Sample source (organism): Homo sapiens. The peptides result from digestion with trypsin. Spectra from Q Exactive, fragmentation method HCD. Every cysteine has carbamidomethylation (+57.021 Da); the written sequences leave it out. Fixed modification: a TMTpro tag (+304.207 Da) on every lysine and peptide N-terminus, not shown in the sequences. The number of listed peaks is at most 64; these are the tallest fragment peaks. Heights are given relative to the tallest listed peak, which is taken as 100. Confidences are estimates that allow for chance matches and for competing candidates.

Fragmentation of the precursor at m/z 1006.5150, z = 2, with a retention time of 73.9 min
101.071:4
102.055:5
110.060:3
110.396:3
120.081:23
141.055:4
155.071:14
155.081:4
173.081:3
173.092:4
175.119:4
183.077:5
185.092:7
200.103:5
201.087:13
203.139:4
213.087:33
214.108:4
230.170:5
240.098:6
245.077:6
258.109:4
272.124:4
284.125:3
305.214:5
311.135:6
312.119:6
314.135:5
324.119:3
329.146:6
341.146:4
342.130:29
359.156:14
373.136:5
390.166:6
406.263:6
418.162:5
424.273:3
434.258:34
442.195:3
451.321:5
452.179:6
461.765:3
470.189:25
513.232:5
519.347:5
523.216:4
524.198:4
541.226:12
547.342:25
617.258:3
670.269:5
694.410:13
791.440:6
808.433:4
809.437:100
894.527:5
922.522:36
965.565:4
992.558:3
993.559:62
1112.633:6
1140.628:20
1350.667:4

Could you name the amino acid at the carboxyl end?
Leucine or isoleucine (L/I).

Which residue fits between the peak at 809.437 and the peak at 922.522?
Gap: 113.085 | Match: leucine or isoleucine (L/I) | Residue mass: 113.084

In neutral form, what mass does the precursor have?
The neutral mass is 2011.015 Da, from (m/z − 1.00728) × 2.

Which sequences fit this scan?
EIFDIAFPDEQAEAL (confidence 0.99)

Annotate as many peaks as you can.
immonium Q (101.071); immonium E (102.055); immonium F (120.081); internal-AE-CO (173.092); internal-AE-H2O (183.077); internal-PD-CO (185.092); internal-QA (200.103); internal-AE (201.087); y2 (203.139); internal-PD (213.087); internal-EQ-H2O (240.098); internal-DE (245.077); internal-EQ (258.109); internal-AEA (272.124); intact tag (305.214); internal-EQA-H2O (311.135); internal-PDE-H2O (324.119); internal-EQA (329.146); internal-PDE (342.130); internal-DEQ (373.136); a1 (406.263); b1 (434.258); internal-PDEQ (470.189); a2 (519.347); internal-PDEQA (541.226); b2 (547.342); internal-PDEQAE (670.269); b3 (694.410); b4 (809.437); a5 (894.527); b5 (922.522); a6 (965.565); b6 (993.559); a7 (1112.633); b7 (1140.628)